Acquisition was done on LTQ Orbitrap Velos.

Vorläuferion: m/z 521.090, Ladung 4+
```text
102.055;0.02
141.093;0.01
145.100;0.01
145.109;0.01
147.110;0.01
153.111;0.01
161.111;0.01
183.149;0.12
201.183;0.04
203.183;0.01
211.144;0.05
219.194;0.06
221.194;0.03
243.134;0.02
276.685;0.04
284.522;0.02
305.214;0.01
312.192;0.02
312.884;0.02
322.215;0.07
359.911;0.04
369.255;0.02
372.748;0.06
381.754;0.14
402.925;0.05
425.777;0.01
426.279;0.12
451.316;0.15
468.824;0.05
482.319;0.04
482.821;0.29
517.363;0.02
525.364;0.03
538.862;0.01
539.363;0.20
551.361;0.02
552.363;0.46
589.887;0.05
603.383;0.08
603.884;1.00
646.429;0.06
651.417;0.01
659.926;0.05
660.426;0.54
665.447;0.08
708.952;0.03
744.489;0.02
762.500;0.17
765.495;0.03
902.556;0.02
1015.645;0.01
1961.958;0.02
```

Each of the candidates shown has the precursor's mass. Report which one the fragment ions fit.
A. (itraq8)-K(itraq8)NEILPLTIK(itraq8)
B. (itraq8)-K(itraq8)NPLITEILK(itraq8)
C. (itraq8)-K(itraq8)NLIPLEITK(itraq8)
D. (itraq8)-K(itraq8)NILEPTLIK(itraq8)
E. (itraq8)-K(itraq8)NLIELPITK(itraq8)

Final answer: E, (itraq8)-K(itraq8)NLIELPITK(itraq8).

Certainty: 99%
Identified fragments: 451.316 -> y1, 552.363 -> y2, 276.685 -> y2++, 665.447 -> y3, 762.500 -> y4, 381.754 -> y4++, 369.255 -> b1++, 426.279 -> b2++, 482.821 -> b3++, 539.363 -> b4++, 603.884 -> b5++, 660.426 -> b6++, 708.952 -> b7++, 765.495 -> b8++, 744.489 -> y4-H2O, 372.748 -> y4-H2O++, 651.417 -> b6-H2O++, 183.149 -> LP-CO internal, 211.144 -> LP internal, 243.134 -> IE internal, 312.192 -> PIT internal, 102.055 -> immonium E, 305.214 -> intact tag